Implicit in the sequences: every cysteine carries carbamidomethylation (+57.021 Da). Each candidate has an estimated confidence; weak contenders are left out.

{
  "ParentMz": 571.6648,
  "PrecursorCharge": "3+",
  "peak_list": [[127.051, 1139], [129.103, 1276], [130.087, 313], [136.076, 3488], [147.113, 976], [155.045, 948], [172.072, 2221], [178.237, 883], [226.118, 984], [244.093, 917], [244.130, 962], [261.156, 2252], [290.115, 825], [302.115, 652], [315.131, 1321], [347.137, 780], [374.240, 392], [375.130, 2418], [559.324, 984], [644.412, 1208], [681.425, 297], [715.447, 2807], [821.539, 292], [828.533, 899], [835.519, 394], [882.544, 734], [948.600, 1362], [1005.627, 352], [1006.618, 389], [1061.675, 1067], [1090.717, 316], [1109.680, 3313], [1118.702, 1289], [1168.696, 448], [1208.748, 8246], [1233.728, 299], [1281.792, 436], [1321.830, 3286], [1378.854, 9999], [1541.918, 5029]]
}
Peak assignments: y1 = 147.113, y2 = 261.156, y3 = 374.240, y5 = 559.324, y8 = 882.544, y10 = 1109.680, y11 = 1208.748, y12 = 1321.830, y13 = 1378.854, y14 = 1541.918, b2 = 172.072, y1-H2O = 129.103, y1-NH3 = 130.087, y2-NH3 = 244.130, y13-NH3²⁺ = 681.425, b2-NH3 = 155.045, b4-NH3 = 375.130, imm Y = 136.076
Top hit: GNYGLVARPLINALNK, 0.99
Mods: none | Elemental formula: C77H129N23O21 | Intensity explained: 71% | From protein: Leucine-rich PPR motif-containing protein, mitochondrial (LOC113497831, A0A7E5VYJ3) | Position in protein: 513-528 | Residues whose order the peaks leave open: G1-N2, A7-R8, P9-I11, N12-A13

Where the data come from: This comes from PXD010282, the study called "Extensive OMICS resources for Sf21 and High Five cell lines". Organisms in this study: Spodoptera frugiperda and Trichoplusia ni. Proteins were cut into peptides with trypsin. These are deconvoluted peaks, so an ion of higher charge, the precursor included, can appear at its 1+ m/z.